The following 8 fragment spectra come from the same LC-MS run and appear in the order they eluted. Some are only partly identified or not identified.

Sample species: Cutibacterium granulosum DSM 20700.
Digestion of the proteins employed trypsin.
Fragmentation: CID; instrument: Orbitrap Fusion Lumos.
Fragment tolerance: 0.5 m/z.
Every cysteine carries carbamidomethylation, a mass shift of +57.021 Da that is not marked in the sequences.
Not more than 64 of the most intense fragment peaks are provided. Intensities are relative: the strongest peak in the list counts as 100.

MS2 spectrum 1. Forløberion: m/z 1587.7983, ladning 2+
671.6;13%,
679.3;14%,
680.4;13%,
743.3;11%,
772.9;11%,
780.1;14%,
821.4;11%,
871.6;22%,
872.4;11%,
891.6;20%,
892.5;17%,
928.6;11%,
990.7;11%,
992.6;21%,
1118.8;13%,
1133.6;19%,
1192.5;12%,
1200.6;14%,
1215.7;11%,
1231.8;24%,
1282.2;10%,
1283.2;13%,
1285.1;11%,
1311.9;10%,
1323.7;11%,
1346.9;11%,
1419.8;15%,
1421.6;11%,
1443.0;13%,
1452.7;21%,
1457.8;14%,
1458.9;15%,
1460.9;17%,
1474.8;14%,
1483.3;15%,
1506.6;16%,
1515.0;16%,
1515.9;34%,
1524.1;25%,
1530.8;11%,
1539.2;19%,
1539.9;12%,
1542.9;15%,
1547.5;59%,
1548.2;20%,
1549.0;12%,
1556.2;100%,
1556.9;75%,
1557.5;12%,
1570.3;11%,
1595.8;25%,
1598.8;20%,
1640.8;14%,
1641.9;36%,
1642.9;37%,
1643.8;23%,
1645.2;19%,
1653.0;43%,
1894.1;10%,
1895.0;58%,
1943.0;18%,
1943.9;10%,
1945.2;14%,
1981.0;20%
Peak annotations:
- 679.3: b6
- 891.6: b8
- 990.7: b9 or b17++
- 992.6: y9
- 1231.8: b11
- 1458.9: b13
- 1595.8: b14
- 1943.0: y17
- 1943.9: y17 iso1
Sequences that fit:
1) GIKENHPDVQINLHCHSTTGVTM[+15.9949]VTLQK with an M+1 precursor (45%)
2) GIKENHPDVQINLHCHSTTGVTM[+15.9949]VTLQ[+0.9840]K (5%)
The 1 Da shift has two readings: isotope or deamidation.

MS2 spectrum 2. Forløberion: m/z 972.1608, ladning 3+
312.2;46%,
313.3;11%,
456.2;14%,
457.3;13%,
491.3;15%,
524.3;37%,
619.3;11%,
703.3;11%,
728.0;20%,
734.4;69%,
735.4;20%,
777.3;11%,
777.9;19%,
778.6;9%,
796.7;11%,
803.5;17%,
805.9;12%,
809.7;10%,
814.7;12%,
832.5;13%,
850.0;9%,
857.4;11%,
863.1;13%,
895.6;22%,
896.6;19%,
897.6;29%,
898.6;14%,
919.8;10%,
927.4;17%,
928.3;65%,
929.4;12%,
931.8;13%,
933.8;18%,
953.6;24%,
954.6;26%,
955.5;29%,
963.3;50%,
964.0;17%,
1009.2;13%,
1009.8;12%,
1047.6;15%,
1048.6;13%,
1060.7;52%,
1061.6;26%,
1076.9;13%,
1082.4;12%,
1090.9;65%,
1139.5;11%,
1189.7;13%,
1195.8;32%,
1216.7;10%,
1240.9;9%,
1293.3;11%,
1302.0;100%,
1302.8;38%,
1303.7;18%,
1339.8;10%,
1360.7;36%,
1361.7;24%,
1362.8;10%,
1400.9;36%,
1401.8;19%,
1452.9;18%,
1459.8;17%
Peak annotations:
- 312.2: y2
- 524.3: y4
- 619.3: b5 or y5-H2O
- 728.0: b12++
- 734.4: y6
- 735.4: y6 iso1
- 777.3: b13++
- 803.5: b7
- 805.9: b14++
- 832.5: y22+++
- 863.1: y15++
- 897.6: y7
- 898.6: y7 iso1
- 927.4: y16++ or b17++
- 933.8: y24+++
- 1009.2: b18++
- 1060.7: b9 or y8
- 1090.9: b19++
- 1189.7: b10
- 1195.8: b21++
- 1216.7: y10
- 1302.0: b23++
- 1303.7: y11
- 1360.7: y12
- 1361.7: y12 iso1
- 1459.8: y13
Sequences that fit:
1) DRFVTALKEEHQVGSGVYYPIPN[+0.9840]HR with an M+1 precursor (90%)
Order not shown by the fragments: R2-F3, V4-L7, K8-E10, H11-Q12, G16-Y18, P20-I21, P22-N23, H24-R25

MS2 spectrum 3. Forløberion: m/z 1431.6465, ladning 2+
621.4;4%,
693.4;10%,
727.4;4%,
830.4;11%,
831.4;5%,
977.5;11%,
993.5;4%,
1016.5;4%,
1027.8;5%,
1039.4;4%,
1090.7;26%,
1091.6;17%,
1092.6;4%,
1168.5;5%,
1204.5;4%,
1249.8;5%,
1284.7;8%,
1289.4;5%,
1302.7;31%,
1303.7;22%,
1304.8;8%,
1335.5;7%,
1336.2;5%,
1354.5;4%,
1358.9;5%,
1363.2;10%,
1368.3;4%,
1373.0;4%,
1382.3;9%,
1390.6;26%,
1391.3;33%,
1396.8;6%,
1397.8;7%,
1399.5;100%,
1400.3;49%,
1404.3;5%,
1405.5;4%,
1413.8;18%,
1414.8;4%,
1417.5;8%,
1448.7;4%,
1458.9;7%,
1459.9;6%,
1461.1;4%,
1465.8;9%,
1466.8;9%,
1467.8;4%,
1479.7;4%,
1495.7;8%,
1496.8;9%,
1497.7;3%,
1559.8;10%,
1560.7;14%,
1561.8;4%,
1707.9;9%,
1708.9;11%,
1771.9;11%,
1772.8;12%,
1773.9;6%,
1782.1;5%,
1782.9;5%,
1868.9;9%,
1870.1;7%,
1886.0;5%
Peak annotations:
- 693.4: y6
- 830.4: y7
- 831.4: y7 iso1
- 977.5: y8
- 1090.7: y9
- 1091.6: y9 iso1
- 1168.5: b10
- 1284.7: y11-H2O
- 1302.7: y11
- 1303.7: y11 iso1
- 1363.2: y23++
- 1397.8: b12
- 1448.7: y12-NH3
- 1465.8: y12
- 1466.8: y12 iso1
- 1560.7: b13
- 1561.8: b13 iso1
- 1868.9: y16
- 1870.1: y16 iso1
- 1886.0: b16
Sequences that fit:
1) HM[+15.9949]TIWGN[+0.9840]HSSTQYPDLFHTEVCGK (35%)
2) HM[+15.9949]TIWGNHSSTQYPDLFHTEVCGK with an M+1 precursor (35%)
3) HM[+15.9949]TIWGNHSSTQ[+0.9840]YPDLFHTEVCGK (15%)
The 1 Da shift has two readings: isotope or deamidation.

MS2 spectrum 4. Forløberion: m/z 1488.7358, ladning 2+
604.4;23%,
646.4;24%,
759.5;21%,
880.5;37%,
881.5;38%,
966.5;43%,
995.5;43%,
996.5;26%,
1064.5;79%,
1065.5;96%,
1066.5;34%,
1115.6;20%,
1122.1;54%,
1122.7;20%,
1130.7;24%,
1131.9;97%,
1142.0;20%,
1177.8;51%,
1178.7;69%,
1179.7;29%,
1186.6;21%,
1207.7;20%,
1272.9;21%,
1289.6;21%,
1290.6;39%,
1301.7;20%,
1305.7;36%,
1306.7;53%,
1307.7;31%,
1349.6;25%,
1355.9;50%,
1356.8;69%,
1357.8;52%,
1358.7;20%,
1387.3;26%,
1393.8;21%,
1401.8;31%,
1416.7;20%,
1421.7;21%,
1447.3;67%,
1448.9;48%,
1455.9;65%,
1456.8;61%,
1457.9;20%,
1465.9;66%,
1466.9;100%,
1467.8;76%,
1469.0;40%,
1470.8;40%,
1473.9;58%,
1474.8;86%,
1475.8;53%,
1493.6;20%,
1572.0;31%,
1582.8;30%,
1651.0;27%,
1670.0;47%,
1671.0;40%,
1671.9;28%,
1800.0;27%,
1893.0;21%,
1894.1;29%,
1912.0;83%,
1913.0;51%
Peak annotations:
- 604.4: y6
- 1064.5: b9
- 1130.7: y21++
- 1177.8: b10
- 1289.6: y12
- 1305.7: b11
- 1473.9: b13-H2O
- 1582.8: y15
- 1670.0: y16
- 1671.0: y16 iso1
- 1893.0: y18-H2O
- 1894.1: y18-NH3
Sequences that fit:
1) SSYYVDIHVIQSVPPSNVNRDDTGSPK with an M+2 precursor (65%)
2) SSYYVDIHVIQ[+0.9840]SVPPSNVNRDDTGSPK with an M+1 precursor (20%)
The 1 Da shift has two readings: isotope or deamidation.

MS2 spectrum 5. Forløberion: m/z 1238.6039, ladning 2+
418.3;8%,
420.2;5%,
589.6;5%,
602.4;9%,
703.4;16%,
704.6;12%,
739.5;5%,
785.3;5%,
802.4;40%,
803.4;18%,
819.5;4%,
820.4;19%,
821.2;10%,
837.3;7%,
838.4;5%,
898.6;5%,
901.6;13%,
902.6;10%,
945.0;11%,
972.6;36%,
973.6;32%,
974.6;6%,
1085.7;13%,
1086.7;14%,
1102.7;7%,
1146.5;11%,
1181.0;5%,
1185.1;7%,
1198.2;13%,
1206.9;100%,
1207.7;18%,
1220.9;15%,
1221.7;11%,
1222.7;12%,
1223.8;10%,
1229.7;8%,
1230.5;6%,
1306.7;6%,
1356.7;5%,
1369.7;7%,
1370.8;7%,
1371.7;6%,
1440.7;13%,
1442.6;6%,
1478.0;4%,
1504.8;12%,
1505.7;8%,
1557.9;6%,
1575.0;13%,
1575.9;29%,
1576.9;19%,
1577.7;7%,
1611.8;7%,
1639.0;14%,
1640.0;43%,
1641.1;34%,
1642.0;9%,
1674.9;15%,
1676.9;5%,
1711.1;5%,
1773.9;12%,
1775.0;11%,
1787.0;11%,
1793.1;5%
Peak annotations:
- 418.3: y3
- 602.4: y5
- 703.4: y6
- 802.4: y7
- 803.4: y7 iso1
- 820.4: b8-H2O
- 821.2: b8-H2O iso1
- 901.6: y8
- 972.6: y9
- 1085.7: y10
- 1102.7: y20++
- 1146.5: y21++
- 1222.7: y11
- 1223.8: y11 iso1
- 1229.7: precursor-H2O++
- 1369.7: y12
- 1370.8: y12 iso1
- 1440.7: y13
- 1504.8: b14
- 1505.7: b14 iso1
- 1557.9: b15-H2O
- 1575.9: b15
- 1576.9: b15 iso1
- 1639.0: y15
- 1674.9: b16
- 1773.9: b17
- 1775.0: b17 iso1
Sequences that fit:
1) GQSSN[+0.9840]DTFPTAM[+15.9949]HIAVVTAINER (85%)
Precursor error: +9.4 ppm
Order not shown by the fragments: G1-Q2, S4-F8, P9-T10, A19-I20, N21-R23

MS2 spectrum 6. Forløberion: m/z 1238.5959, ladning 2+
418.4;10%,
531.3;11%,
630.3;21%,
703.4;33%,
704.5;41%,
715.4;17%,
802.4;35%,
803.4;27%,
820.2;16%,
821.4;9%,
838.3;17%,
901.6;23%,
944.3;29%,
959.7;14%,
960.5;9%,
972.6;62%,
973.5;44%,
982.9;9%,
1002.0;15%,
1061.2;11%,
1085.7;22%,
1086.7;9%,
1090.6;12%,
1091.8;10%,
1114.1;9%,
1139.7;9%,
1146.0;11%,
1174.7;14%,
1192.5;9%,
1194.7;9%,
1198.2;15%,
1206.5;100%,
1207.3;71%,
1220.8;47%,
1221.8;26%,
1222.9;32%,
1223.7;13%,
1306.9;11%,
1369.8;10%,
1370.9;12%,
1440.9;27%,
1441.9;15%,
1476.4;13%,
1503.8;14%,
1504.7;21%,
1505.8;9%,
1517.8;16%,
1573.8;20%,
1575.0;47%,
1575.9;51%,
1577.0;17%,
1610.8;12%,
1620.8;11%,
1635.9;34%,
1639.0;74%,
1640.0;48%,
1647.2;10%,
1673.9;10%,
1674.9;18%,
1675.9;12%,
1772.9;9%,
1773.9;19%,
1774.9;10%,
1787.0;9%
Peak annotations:
- 418.4: y3
- 531.3: y4
- 703.4: y6
- 802.4: y7
- 820.2: y15++
- 821.4: b8-NH3
- 838.3: b8
- 901.6: y8
- 944.3: y17++
- 972.6: y9
- 973.5: y9 iso1
- 1085.7: y10
- 1086.7: y10 iso1
- 1090.6: b11-NH3
- 1091.8: b11-NH3 iso1
- 1222.9: y11
- 1223.7: y11 iso1
- 1369.8: y12
- 1440.9: y13
- 1441.9: y13 iso1
- 1504.7: b14
- 1505.8: b14 iso1
- 1575.9: b15
- 1577.0: b15 iso1
- 1639.0: y15
- 1640.0: y15 iso1
- 1674.9: b16
- 1675.9: b16 iso1
- 1773.9: b17
- 1774.9: b17 iso1
Sequences that fit:
1) GQSSN[+0.9840]DTFPTAM[+15.9949]HIAVVTAINER (45%)
2) GQ[+0.9840]SSNDTFPTAM[+15.9949]HIAVVTAINER (10%)
The peaks do not settle the modification site.

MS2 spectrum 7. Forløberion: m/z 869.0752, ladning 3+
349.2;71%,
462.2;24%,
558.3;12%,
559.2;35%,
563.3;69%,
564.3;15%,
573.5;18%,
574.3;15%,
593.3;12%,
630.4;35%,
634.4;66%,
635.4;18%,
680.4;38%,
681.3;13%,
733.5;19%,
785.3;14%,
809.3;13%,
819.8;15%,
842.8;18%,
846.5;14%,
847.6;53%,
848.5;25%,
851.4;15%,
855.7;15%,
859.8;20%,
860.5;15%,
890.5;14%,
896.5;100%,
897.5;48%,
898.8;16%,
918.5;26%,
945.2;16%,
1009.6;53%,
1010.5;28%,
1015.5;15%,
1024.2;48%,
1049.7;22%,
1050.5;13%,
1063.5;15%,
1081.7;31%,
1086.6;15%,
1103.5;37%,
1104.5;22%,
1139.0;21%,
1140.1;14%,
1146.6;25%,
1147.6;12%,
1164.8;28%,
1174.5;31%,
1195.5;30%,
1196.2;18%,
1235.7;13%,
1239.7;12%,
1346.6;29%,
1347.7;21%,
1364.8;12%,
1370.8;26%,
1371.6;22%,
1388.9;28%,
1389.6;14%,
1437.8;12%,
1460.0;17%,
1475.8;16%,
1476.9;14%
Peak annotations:
- 559.2: b5
- 593.3: y5
- 630.4: y11++
- 680.4: y6
- 681.3: y6 iso1
- 809.3: y7
- 819.8: y14++
- 846.5: b15-H2O++
- 855.7: b15++
- 896.5: y8
- 897.5: y8 iso1
- 898.8: b16++
- 945.2: y16++
- 1009.6: y9
- 1010.5: y9 iso1
- 1024.2: y18++
- 1081.7: y19++
- 1139.0: y20++
- 1146.6: y10
- 1147.6: y10 iso1
- 1195.5: y21++
- 1346.6: b12
- 1347.7: b12 iso1
- 1475.8: y13
- 1476.9: y13 iso1
Sequences that fit:
1) SKIN[+0.9840]DGTSYYTDIHLSESGMMVR (75%)
2) SKINDGTSYYTDIHLSESGMMVR with an M+1 precursor (10%)
The 1 Da shift has two readings: isotope or deamidation.

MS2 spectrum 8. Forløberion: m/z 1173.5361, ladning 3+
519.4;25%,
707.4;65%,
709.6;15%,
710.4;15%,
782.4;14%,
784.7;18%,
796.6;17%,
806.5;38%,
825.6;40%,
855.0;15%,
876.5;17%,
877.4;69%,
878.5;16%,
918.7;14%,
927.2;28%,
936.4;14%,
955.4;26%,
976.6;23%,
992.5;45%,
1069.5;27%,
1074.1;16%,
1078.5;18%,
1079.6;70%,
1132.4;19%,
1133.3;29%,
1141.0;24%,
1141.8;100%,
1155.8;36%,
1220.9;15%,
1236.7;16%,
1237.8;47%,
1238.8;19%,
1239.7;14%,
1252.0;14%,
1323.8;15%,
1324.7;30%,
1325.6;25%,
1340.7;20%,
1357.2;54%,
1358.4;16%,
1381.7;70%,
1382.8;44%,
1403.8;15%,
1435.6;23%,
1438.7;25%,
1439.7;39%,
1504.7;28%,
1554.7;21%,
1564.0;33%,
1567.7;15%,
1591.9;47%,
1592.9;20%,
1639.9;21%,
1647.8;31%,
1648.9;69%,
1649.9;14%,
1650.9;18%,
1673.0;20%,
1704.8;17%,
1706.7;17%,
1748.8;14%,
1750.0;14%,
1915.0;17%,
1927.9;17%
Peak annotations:
- 519.4: y5
- 707.4: y7
- 782.4: b7
- 784.7: b14++
- 796.6: y17++
- 806.5: y8
- 877.4: y9
- 878.5: y9 iso1
- 927.2: b17-H2O++
- 976.6: y21++ or b9
- 992.5: y10
- 1069.5: b20++
- 1079.6: y11
- 1141.8: b22++
- 1220.9: b24++
- 1237.8: y13
- 1238.8: y13 iso1
- 1324.7: y14
- 1325.6: y14 iso1
- 1340.7: y27++
- 1357.2: b27++
- 1381.7: y15
- 1382.8: y15 iso1
- 1435.6: b29++
- 1438.7: b13
- 1554.7: y31-H2O++
- 1564.0: y31++
- 1567.7: b14
- 1591.9: y17
- 1592.9: y17 iso1
- 1648.9: y18
- 1649.9: y18 iso1
- 1650.9: b15-H2O
- 1673.0: b34++
- 1927.9: b18
Sequences that fit:
1) TPGHPEYGHTDFVETTTGPLGSGTSN[+0.9840]AVGMAMAAR (95%)
Precursor error: -0.4 ppm
Order not shown by the fragments: T1-H4, P5-Y7, H9-V13, P19-L20, G23-T24, A31-A34